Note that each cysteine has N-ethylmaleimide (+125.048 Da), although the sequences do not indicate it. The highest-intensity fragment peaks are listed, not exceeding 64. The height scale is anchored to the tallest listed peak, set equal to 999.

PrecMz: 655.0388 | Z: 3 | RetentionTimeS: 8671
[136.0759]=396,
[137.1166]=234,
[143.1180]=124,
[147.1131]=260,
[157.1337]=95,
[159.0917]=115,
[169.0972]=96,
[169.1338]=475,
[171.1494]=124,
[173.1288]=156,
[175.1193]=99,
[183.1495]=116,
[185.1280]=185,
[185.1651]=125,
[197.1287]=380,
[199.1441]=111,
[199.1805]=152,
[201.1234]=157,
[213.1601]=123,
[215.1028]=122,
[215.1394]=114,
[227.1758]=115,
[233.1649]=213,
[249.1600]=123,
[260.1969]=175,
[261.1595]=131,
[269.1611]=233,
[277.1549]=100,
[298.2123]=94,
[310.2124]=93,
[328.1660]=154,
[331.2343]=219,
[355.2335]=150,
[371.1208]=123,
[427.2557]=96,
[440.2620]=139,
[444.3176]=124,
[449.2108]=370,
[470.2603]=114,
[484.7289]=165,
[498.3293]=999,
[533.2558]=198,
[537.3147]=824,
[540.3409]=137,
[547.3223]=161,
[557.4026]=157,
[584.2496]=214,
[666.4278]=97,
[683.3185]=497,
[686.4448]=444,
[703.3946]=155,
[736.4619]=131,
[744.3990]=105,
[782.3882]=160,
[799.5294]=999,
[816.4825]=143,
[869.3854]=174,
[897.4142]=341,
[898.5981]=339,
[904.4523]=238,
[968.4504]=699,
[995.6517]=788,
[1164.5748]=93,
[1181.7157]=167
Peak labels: y1 +K (147.1131) | y2 +I (260.1969) | y3 +A (331.2343) | y4 +L (444.3176) | y5 +I (557.4026) | y6 +Q[+0.9840] (686.4448) | y7 +L (799.5294) | y8 +V (898.5981) | y9 +P (995.6517) | y9++ (498.3293) | y11 +DA (1181.7157) | b5 (584.2496) | b6 +V (683.3185) | b7 +V (782.3882) | b8 +D (897.4142) | b8++ (449.2108) | b9 +A (968.4504) | b9++ (484.7289) | b10++ +P (533.2558) | b11 +V (1164.5748) | b2-CH4SO (197.1287) | b9-CH4SO (904.4523) | internal LA-CO (157.1337) | internal AP (169.0972) | internal VV-CO (171.1494) | internal LA (185.1280) | internal VL-CO (185.1651) | internal VV (199.1441) | internal IL-CO (199.1805) | internal VL (213.1601) | internal VD (215.1028) | internal IL (227.1758) | internal ILA (298.2123) | internal PVL (310.2124) | internal Q[+0.9840]ILA (427.2557)
Peptide call: IM[+15.9949]HGEVVDAPVLQ[+0.9840]ILAIK
Match confidence: 0.98
Mods: oxidation on M2 and deamidation on Q13
Theoretical neutral mass: 1962.0860 Da
Order not shown by the fragments: I1-E5

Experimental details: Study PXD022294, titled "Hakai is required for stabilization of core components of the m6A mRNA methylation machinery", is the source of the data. organism=Drosophila melanogaster. The sample: strain: S2R+; material: cells; silac mix: Hakai knockdown (heavy) vs lacZ control knockdown (light), forward. The protease used was trypsin. How were the spectra acquired? On Q Exactive Plus, using HCD.